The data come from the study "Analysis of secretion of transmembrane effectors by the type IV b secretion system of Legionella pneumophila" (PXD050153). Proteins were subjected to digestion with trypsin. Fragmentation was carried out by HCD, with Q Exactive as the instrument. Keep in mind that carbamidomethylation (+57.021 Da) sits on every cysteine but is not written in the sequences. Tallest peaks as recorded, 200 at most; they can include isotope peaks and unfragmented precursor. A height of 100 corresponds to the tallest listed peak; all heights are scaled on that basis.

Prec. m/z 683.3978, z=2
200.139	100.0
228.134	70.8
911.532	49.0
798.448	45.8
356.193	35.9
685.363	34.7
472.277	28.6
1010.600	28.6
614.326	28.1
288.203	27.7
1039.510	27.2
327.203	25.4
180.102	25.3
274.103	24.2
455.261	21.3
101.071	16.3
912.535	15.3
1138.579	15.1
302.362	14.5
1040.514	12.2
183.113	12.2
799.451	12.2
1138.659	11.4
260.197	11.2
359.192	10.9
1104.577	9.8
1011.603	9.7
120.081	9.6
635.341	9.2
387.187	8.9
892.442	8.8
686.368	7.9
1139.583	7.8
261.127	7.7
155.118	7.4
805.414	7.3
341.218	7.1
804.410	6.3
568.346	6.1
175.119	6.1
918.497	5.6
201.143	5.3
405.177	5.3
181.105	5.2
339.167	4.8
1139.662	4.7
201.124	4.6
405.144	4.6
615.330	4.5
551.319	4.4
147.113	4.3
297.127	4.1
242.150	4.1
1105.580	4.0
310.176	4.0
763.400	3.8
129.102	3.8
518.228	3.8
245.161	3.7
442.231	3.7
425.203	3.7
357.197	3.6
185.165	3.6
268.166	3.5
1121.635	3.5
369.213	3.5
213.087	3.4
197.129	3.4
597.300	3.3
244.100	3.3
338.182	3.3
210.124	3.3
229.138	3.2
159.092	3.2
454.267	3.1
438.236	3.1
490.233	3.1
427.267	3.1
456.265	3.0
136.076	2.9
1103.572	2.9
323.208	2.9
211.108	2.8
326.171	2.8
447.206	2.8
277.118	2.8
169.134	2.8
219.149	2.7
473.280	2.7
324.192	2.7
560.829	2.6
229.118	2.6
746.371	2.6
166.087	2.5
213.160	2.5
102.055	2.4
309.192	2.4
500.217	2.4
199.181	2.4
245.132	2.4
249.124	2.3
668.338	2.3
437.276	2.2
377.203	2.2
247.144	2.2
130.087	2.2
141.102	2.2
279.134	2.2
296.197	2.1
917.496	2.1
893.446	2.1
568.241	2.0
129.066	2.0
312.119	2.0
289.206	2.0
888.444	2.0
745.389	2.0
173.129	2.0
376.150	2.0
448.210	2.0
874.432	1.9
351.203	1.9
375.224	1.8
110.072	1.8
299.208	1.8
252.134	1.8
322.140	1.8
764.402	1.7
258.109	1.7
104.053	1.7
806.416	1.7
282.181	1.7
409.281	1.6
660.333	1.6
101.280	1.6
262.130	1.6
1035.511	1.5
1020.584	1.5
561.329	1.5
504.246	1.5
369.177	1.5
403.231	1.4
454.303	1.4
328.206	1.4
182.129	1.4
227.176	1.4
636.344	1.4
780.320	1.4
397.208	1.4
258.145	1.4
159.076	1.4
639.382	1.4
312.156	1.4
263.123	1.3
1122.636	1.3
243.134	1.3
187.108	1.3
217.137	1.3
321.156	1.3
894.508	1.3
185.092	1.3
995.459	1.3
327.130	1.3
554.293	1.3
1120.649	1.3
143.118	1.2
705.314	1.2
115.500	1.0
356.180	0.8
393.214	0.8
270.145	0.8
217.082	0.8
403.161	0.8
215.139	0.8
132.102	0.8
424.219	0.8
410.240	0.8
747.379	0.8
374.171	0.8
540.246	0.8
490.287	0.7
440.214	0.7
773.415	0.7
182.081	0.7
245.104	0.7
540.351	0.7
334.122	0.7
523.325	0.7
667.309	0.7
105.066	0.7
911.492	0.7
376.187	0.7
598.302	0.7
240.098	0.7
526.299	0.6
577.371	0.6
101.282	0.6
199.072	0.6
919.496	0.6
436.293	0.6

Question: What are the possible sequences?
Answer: NIQVIIAPNDLR
Est. probability: 0.99

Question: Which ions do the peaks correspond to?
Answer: imm. Q 101.07, y(1) 175.12, int(VI-CO) 185.17, int(II-CO) 199.18, a(2) 200.14, int(DL-CO) 201.12, a(2) M+1 201.14, b(2)-H2O 210.12, b(2)-NH3 211.11, int(VI) 213.16, int(II) 227.18, b(2) 228.13, int(DL) 229.12, b(2) M+1 229.14, int(IQ) 242.15, int(IAP) 282.18, y(2) 288.20, y(2) M+1 289.21, int(PND) 327.13, b(3)-H2O 338.18, b(3)-NH3 339.17, int(IQV) 341.22, b(3) 356.19, b(3) M+1 357.20, y(3) 403.23, a(4) 427.27, b(4)-NH3 438.24, int(PNDL) 440.21, int(IQVI) 454.30, b(4) 455.26, b(4) M+1 456.27, a(5) 540.35, b(5)-NH3 551.32, y(10)-H2O++ 560.83, y(10)-H2O++ M+1 561.33, b(5) 568.35, y(5)-NH3 597.30, y(5)-NH3 M+1 598.30, y(5) 614.33, y(5) M+1 615.33, y(6)-NH3 668.34, y(6) 685.36, y(6) M+1 686.37, y(7) 798.45, y(7) M+1 799.45, y(8)-NH3 894.51, y(8) 911.53, y(8) M+1 912.54, y(9) 1010.60, y(9) M+1 1011.60, y(10)-H2O 1120.65, y(10)-NH3 1121.64, y(10)-NH3 M+1 1122.64, y(10) 1138.66, y(10) M+1 1139.66

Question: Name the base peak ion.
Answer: m/z 200.139 is due to a(2), that is, the first 2 residues (NI), charge 1+, minus CO.